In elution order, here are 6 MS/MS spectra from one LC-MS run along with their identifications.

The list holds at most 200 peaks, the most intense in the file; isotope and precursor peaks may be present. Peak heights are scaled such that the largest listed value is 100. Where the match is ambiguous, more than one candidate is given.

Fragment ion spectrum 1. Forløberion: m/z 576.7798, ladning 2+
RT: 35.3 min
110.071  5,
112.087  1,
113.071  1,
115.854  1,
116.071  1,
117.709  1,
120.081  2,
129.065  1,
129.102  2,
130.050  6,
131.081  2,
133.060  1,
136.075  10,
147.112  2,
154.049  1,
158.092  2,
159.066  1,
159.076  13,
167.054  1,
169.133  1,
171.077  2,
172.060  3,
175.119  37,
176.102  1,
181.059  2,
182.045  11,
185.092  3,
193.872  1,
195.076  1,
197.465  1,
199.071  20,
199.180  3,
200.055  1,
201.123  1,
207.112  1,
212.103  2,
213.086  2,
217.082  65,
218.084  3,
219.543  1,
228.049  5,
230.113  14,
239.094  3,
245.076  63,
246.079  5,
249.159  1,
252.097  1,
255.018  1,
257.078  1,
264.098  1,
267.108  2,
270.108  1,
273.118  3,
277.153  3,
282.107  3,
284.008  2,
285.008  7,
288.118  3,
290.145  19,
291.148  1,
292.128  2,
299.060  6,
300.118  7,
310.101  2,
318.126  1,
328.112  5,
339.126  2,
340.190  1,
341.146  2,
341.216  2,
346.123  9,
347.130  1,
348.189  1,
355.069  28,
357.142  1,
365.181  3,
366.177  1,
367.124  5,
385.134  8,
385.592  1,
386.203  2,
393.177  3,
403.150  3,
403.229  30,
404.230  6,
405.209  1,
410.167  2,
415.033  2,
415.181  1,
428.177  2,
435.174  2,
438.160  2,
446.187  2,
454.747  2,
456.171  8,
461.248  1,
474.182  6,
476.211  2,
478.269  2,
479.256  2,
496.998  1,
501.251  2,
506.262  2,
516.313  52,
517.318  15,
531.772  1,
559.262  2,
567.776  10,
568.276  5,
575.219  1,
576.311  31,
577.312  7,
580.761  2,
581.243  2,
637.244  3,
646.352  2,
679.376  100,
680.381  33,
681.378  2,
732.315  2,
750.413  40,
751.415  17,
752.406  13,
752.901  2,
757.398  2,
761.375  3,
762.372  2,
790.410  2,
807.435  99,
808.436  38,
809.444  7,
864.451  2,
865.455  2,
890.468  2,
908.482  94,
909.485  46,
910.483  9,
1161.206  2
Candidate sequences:
#1 DETGAYLIDR: confident, 99%
Formula: C49H77N13O19
Explained intensity: 77%
Measured neutral mass: 1151.545 Da
Order not shown by the fragments: D1-E2
Peak annotations:
112.09: R-NH3 immonium
129.07: int(GA)
131.08: int(TG-CO)
136.08: Y immonium
158.09: y1-NH3
159.08: int(TG)
175.12: y1
212.10: int(TGA-H2O)
217.08: a2
218.08: a2 iso1
230.11: int(TGA)
245.08: b2
246.08: b2 iso1
249.16: int(YL-CO)
270.11: int(ETG-H2O)
273.12: y2-NH3
277.15: int(YL)
288.12: int(ETG)
290.15: y2
291.15: y2 iso1
292.13: int(GAY)
318.13: a3
328.11: b3-H2O
340.19: y5++
346.12: b3
347.13: b3 iso1
348.19: int(AYL)
385.13: b4-H2O
386.20: y3-NH3
393.18: int(TGAY)
403.15: b4
403.23: y3
404.23: y3 iso1
446.19: a5
454.75: y8++
456.17: b5-H2O
474.18: b5
516.31: y4
517.32: y4 iso1
567.78: prec-H2O++
568.28: prec-H2O++ iso1
637.24: b6
679.38: y5
680.38: y5 iso1
732.32: b7-H2O
750.41: y6
751.42: y6 iso1
790.41: y7-NH3
807.44: y7
808.44: y7 iso1
809.44: y7 iso2
890.47: y8-H2O
908.48: y8
909.49: y8 iso1
910.48: y8 iso2

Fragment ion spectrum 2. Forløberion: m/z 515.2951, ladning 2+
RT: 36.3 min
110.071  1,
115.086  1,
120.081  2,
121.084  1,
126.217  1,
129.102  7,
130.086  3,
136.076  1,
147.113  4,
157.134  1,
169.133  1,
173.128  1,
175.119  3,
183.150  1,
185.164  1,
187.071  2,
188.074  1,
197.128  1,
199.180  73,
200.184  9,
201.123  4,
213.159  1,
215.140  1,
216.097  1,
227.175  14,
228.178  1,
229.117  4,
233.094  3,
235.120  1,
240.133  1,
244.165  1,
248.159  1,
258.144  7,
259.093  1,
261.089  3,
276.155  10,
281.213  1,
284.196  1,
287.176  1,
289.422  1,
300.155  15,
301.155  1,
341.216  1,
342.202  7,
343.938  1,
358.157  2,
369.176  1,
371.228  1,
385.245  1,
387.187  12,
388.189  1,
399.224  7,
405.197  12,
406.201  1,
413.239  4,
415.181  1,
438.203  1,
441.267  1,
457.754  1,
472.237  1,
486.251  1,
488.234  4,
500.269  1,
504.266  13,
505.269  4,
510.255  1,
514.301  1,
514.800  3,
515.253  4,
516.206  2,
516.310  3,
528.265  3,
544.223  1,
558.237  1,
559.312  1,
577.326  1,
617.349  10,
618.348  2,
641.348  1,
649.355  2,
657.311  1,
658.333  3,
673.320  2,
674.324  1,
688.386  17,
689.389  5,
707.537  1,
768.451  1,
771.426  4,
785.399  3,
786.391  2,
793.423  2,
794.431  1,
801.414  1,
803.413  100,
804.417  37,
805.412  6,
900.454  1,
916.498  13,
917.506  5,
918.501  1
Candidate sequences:
#1 LIDALVEEK: confident, 99%
Formula: C46H80N10O16
Explained intensity: 83%
Measured neutral mass: 1028.576 Da
Order not shown by the fragments: none
Peak annotations:
129.10: y1-H2O
130.09: y1-NH3
147.11: y1
185.16: int(LV-CO)
187.07: int(DA)
199.18: a2
200.18: a2 iso1
201.12: int(ID-CO)
213.16: int(LV)
227.18: b2
228.18: b2 iso1
229.12: int(ID)
258.14: y2-H2O
259.09: int(EE)
276.16: y2
284.20: int(ALV)
300.16: int(IDA)
301.16: int(IDA) iso1
342.20: b3
358.16: int(VEE)
385.25: a4
387.19: y3-H2O
388.19: y3-H2O iso1
399.22: int(DALV)
405.20: y3
406.20: y3 iso1
413.24: b4
486.25: y4-H2O
504.27: y4
505.27: y4 iso1
617.35: y5
618.35: y5 iso1
688.39: y6
689.39: y6 iso1
785.40: y7-H2O
786.39: y7-NH3
803.41: y7
804.42: y7 iso1
916.50: y8
917.51: y8 iso1

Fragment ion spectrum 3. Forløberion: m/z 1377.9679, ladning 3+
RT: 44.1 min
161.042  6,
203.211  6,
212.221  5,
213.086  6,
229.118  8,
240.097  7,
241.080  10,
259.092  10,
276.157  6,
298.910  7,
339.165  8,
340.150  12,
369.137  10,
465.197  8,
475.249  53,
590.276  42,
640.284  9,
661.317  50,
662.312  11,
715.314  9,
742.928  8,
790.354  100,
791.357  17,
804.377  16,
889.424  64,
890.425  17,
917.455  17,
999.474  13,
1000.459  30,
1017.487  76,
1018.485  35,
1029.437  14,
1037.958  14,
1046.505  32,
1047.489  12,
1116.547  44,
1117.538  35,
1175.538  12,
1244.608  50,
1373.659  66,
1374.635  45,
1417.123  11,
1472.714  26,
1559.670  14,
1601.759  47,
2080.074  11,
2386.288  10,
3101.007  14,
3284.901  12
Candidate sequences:
#1 TKSTEEQLEEQQQQEEEVEEVEVEQVQVEADAQEK: confident, 99%
Formula: C169H271N45O75
Explained intensity: 76%
Measured neutral mass: 4130.882 Da
Order not shown by the fragments: T1-Q7, Q11-E17, V18-V21, A32-Q33, E34-K35
Peak annotations:
229.12: int(EV)
241.08: int(EE-H2O)
259.09: int(EE)
276.16: y2
475.25: y4
590.28: y5
661.32: y6
790.35: y7
791.36: y7 iso1
804.38: b7
889.42: y8
890.43: y8 iso1
917.46: b8
999.47: y9-H2O
1000.46: y9-NH3
1017.49: y9
1018.49: y9 iso1
1029.44: b17-NH3++
1037.96: b17++
1046.51: b9
1116.55: y10
1175.54: b10
1244.61: y11
1373.66: y12
1472.71: y13
1601.76: y14

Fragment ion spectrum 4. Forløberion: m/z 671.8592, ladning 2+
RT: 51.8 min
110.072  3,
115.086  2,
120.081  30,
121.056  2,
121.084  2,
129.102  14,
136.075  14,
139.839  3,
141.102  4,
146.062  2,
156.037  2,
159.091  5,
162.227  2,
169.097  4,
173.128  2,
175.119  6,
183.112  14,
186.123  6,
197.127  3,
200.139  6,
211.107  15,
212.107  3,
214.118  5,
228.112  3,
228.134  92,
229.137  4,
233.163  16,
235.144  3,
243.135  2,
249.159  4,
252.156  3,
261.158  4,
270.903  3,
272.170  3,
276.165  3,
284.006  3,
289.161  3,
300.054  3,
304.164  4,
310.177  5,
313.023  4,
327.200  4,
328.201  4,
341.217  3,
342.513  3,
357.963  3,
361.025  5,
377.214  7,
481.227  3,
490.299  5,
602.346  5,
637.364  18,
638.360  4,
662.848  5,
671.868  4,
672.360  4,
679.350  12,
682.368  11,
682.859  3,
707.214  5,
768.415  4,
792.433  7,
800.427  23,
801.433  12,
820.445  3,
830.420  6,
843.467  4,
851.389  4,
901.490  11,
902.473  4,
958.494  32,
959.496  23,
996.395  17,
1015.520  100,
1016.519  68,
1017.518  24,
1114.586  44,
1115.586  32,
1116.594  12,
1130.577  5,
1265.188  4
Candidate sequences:
#1 LNVGGTYFLTTR selected as M+1: probable, 90%
Formula: C61H96N16O18
Explained intensity: 72%
Measured neutral mass: 1341.704 Da (M+1 peak)
Order not shown by the fragments: L1-N2, G5-T6
Peak annotations:
120.08: F immonium
121.08: F immonium iso1
136.08: Y immonium
175.12: y1
186.12: int(NV-CO)
200.14: a2
211.11: b2-NH3
214.12: int(NV)
228.13: b2
229.14: b2 iso1
233.16: int(FL-CO)
261.16: int(FL)
276.17: y2
310.18: b3-NH3
327.20: b3
377.21: y3
490.30: y4
637.36: y5
662.85: prec-NH3++
800.43: y6
801.43: y6 iso1
958.49: y8
959.50: y8 iso1
1015.52: y9
1016.52: y9 iso1
1017.52: y9 iso2
1114.59: y10
1115.59: y10 iso1
1116.59: y10 iso2

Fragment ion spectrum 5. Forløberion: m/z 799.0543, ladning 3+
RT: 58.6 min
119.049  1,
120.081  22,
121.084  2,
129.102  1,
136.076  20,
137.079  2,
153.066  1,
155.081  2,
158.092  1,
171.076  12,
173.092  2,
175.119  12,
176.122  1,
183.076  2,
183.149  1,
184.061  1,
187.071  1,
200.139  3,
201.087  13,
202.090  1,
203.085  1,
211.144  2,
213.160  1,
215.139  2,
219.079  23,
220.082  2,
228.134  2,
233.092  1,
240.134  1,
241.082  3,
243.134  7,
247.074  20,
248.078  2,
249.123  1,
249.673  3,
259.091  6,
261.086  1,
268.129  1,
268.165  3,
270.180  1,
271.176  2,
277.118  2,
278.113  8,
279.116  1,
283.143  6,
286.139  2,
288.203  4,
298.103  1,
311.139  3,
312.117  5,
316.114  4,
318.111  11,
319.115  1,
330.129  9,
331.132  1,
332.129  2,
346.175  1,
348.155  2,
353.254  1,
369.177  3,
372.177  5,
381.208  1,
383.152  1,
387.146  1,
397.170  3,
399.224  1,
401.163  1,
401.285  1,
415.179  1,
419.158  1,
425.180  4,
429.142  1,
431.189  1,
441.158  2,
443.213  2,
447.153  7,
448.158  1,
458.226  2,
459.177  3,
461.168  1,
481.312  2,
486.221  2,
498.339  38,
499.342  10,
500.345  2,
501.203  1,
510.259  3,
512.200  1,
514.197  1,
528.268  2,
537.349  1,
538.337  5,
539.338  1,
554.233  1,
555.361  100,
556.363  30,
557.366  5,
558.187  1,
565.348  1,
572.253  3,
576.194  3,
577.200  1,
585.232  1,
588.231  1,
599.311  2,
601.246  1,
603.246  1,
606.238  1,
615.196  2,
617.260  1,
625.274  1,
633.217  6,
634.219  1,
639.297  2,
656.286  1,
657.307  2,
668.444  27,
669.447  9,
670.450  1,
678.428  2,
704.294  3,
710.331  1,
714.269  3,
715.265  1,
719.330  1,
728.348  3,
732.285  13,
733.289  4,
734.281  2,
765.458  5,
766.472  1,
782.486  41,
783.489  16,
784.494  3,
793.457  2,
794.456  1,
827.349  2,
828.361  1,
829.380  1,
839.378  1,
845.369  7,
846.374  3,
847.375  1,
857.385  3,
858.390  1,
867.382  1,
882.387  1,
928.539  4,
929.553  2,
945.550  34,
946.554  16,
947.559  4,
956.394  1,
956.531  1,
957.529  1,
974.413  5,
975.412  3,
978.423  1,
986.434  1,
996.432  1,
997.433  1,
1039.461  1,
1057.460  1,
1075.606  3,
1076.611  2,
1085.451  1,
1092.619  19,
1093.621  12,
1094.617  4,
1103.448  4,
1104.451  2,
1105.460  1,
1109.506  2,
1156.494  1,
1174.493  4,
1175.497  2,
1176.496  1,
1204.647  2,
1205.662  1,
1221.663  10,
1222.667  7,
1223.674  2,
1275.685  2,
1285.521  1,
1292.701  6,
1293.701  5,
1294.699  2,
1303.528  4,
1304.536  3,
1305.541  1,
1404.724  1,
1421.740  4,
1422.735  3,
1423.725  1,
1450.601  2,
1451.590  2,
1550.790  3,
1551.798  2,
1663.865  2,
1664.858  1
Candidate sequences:
#1 DMAEEGVLEEAEFYNIGPLIR: confident, 99%
Formula: C106H163N25O36S
Explained intensity: 85%
Measured neutral mass: 2394.141 Da
Order not shown by the fragments: D1-M2
Peak annotations:
120.08: F immonium
121.08: F immonium iso1
136.08: Y immonium
137.08: Y immonium iso1
155.08: int(GP)
158.09: y1-NH3
173.09: int(AE-CO)
175.12: y1
176.12: y1 iso1
183.08: int(AE-H2O)
183.15: int(PL-CO)
187.07: int(EG)
200.14: int(NI-CO)
201.09: int(AE)
202.09: int(AE) iso1
203.09: int(MA)
211.14: int(PL)
213.16: int(VL)
215.14: int(LE-CO)
219.08: a2
220.08: a2 iso1
228.13: int(NI)
241.08: int(EE-H2O)
243.13: int(LE)
247.07: b2
248.08: b2 iso1
249.12: int(EF-CO)
249.67: y4++
259.09: int(EE)
268.13: int(EGV-H2O)
268.17: int(IGP)
270.18: int(GVL)
271.18: y2-NH3
277.12: int(EF)
278.11: int(YN)
279.12: int(YN) iso1
283.14: int(FY-CO)
286.14: int(EGV)
288.20: y2
298.10: int(EEG-H2O)
311.14: int(FY)
312.12: int(AEE-H2O)
316.11: int(EEG)
318.11: b3
319.12: b3 iso1
330.13: int(AEE)
331.13: int(AEE) iso1
332.13: int(MAE)
348.16: int(AEF)
372.18: int(LEE)
399.22: int(EGVL)
401.29: y3
415.18: int(EEGV)
419.16: a4
425.18: int(FYN)
429.14: b4-H2O
443.21: int(LEEA)
447.15: b4
448.16: b4 iso1
461.17: int(MAEE)
481.31: y4-NH3
498.34: y4
499.34: y4 iso1
500.35: y4 iso2
538.34: y5-NH3
539.34: y5-NH3 iso1
555.36: y5
556.36: y5 iso1
557.37: y5 iso2
558.19: b5-H2O
576.19: b5
577.20: b5 iso1
633.22: b6
634.22: b6 iso1
668.44: y6
669.45: y6 iso1
670.45: y6 iso2
704.29: a7
714.27: b7-H2O
732.29: b7
733.29: b7 iso1
765.46: y7-NH3
782.49: y7
783.49: y7 iso1
784.49: y7 iso2
845.37: b8
846.37: b8 iso1
847.38: b8 iso2
945.55: y8
946.55: y8 iso1
947.56: y8 iso2
956.39: b9-H2O
974.41: b9
975.41: b9 iso1
1085.45: b10-H2O
1092.62: y9
1093.62: y9 iso1
1094.62: y9 iso2
1103.45: b10
1104.45: b10 iso1
1105.46: b10 iso2
1174.49: b11
1175.50: b11 iso1
1176.50: b11 iso2
1221.66: y10
1222.67: y10 iso1
1223.67: y10 iso2
1285.52: b12-H2O
1292.70: y11
1293.70: y11 iso1
1294.70: y11 iso2
1303.53: b12
1304.54: b12 iso1
1305.54: b12 iso2
1404.72: y12-NH3
1421.74: y12
1422.74: y12 iso1
1450.60: b13
1550.79: y13
1551.80: y13 iso1
1663.87: y14
1664.86: y14 iso1

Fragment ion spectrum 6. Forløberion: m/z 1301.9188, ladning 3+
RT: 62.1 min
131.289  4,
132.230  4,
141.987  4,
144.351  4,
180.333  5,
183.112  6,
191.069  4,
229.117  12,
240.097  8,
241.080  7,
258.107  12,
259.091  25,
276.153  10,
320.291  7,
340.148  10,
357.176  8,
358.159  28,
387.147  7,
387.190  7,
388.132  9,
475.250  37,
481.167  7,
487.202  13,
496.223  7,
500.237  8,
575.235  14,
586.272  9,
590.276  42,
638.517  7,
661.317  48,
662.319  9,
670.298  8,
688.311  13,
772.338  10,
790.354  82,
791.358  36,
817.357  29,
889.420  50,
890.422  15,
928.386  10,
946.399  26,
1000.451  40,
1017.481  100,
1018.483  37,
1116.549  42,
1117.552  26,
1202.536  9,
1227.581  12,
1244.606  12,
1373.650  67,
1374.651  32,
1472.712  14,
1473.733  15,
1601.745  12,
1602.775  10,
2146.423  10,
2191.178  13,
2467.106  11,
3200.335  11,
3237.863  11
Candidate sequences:
#1 STEEQLEEQQQQEEEVEEVEVEQVQVEADAQEK selected as M+1: probable, 90%
Formula: C159H252N42O72
Explained intensity: 86%
Measured neutral mass: 3902.735 Da (M+1 peak)
Order not shown by the fragments: S1-Q5, Q9-V19, A30-Q31, E32-K33
Peak annotations:
229.12: int(EV)
240.10: int(EQ-H2O)
241.08: int(EE-H2O)
258.11: int(EQ)
259.09: int(EE)
276.15: y2
340.15: int(EEV-H2O)
357.18: int(VEQ)
358.16: int(EEV)
387.15: int(EEQ)
387.19: y3-NH3
388.13: int(EEE)
475.25: y4
487.20: int(EEEV)
500.24: y9-H2O++
575.24: b5
590.28: y5
661.32: y6
662.32: y6 iso1
670.30: b6-H2O
688.31: b6
772.34: y7-H2O
790.35: y7
791.36: y7 iso1
817.36: b7
889.42: y8
890.42: y8 iso1
928.39: b8-H2O
946.40: b8
1000.45: y9-NH3
1017.48: y9
1018.48: y9 iso1
1116.55: y10
1117.55: y10 iso1
1227.58: y11-NH3
1244.61: y11
1373.65: y12
1374.65: y12 iso1
1472.71: y13
1601.75: y14

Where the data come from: Taxon: Homo sapiens. Digest: trypsin. MS/MS fragmentation: HCD.